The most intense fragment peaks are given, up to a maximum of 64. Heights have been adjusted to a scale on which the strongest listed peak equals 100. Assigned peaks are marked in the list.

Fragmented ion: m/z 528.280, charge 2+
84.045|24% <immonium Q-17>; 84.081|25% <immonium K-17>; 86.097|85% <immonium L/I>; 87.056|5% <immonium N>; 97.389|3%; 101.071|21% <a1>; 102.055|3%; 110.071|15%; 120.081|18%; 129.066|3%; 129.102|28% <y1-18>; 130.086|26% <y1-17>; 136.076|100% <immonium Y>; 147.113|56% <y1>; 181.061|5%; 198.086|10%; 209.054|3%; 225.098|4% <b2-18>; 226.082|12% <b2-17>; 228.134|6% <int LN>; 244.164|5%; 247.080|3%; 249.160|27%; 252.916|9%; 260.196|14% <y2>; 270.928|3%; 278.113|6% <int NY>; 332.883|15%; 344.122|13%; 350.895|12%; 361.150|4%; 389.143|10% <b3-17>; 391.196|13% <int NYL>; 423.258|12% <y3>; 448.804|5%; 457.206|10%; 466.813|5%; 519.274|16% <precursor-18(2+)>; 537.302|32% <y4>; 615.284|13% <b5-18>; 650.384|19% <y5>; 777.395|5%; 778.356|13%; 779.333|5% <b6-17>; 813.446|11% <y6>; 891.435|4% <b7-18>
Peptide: QNYLNYIK
How sure: 0.99
Elemental formula: C49H74N12O14
Monoisotopic mass: 1054.5447 Da
Bond coverage: 6 of 7
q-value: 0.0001
Source protein: Low-affinity phosphate transporter PHO91 (PHO91, P27514)
Measured neutral mass: 1054.545 Da
Residues whose order the peaks leave open: Q1-N2

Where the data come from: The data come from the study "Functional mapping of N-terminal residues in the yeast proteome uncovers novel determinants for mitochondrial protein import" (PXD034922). The material is from Saccharomyces cerevisiae. Sample details: strain: BY4741; material: cells; genotype: ARD1-protein A tagged; treatment: bait Ard1p (NatA); extract: IgG affinity purification of translating ribosomes (sel-TRAP). The protease used was trypsin. Spectra from Q Exactive, fragmentation method HCD.